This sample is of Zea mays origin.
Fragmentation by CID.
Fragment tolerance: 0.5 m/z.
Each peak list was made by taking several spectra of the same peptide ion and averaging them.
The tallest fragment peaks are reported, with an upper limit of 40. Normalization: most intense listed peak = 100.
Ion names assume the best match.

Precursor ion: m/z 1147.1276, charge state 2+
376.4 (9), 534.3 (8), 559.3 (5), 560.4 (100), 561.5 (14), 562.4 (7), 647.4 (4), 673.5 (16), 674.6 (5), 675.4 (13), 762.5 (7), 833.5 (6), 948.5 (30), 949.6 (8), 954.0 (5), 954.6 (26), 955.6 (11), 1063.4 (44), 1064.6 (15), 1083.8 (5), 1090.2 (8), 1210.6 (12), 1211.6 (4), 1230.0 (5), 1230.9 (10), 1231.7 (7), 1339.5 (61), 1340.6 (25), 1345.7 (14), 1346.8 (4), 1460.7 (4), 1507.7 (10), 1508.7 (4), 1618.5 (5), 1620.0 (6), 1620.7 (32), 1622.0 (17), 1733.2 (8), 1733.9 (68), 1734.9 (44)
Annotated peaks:
m/z 560.4: y(3)
m/z 1733.9: b(14)
m/z 1339.5: b(10)
m/z 1734.9: b(14) M+1
m/z 1063.4: b(8)
m/z 1620.7: b(13)
m/z 948.5: b(7)
m/z 954.6: y(7)
m/z 1340.6: b(10) M+1
m/z 673.5: y(4)
m/z 1064.6: b(8) M+1
m/z 561.5: y(3) M+1
m/z 1345.7: y(10)
m/z 675.4: b(4)
m/z 1210.6: b(9)
m/z 955.6: y(7) M+1
m/z 1230.9: y(9)
m/z 1507.7: b(12)
m/z 376.4: y(1)
m/z 949.6: b(7) M+1
m/z 534.3: a(3)
m/z 762.5: b(5)
m/z 1231.7: y(9) M+1
m/z 833.5: b(6)
m/z 674.6: y(4) M+1
m/z 1083.8: y(8)
m/z 1346.8: y(10) M+1
m/z 1460.7: y(11)
m/z 1211.6: b(9) M+1
m/z 1508.7: b(12) M+1
m/z 647.4: a(4)
Call: (tmt)-ANFLSADDFEPALIPSK(tmt)
Estimated confidence: high
Lower-ranked matches: none close
Formula: C100[13C]8H167N21[15N]2O31
Theoretical neutral mass: 2292.2407 Da
Share of listed intensity explained: 90%
Backbone bonds with an ion: 11 of 16
Residues whose order the peaks leave open: A1-L4, P11-A12, P15-S16